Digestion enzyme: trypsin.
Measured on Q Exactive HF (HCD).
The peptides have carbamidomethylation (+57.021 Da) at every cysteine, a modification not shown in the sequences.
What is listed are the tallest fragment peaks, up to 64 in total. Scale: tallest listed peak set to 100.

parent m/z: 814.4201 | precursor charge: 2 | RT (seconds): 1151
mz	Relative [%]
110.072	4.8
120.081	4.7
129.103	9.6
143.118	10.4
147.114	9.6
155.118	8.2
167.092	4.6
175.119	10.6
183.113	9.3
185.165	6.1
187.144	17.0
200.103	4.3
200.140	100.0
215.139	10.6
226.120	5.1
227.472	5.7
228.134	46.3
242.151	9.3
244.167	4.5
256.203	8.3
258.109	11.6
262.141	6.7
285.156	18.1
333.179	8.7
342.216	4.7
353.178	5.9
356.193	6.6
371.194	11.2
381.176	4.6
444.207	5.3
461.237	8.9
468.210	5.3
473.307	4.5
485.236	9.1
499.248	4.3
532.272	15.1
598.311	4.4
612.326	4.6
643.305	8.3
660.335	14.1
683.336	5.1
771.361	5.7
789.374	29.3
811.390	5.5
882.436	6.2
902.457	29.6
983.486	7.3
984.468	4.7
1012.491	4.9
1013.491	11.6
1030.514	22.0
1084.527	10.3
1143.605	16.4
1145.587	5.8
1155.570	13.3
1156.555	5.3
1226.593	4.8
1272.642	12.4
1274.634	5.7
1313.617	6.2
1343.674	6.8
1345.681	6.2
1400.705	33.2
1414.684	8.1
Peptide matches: {"NIGAELQIEQAQADK": "99%"}
Mods: none
Formula: C68H114N20O26
Calculated mass: 1626.8213 Da
Matched intensity: 67%
What each peak is: 129.103 y1-H2O, 147.114 y1, 200.103 int(QA), 200.140 a2, 228.134 b2, 242.151 int(LQ), 258.109 int(EQ), 262.141 y2, 285.156 b3, 333.179 y3, 356.193 b4, 371.194 int(ELQ), 444.207 y4-NH3, 461.237 y4, 468.210 b5-NH3, 485.236 b5, 532.272 y5, 598.311 b6, 643.305 y6-NH3, 660.335 y6, 771.361 y7-H2O, 789.374 y7, 902.457 y8, 1013.491 y9-NH3, 1030.514 y9, 1143.605 y10, 1272.642 y11, 1343.674 y12, 1400.705 y13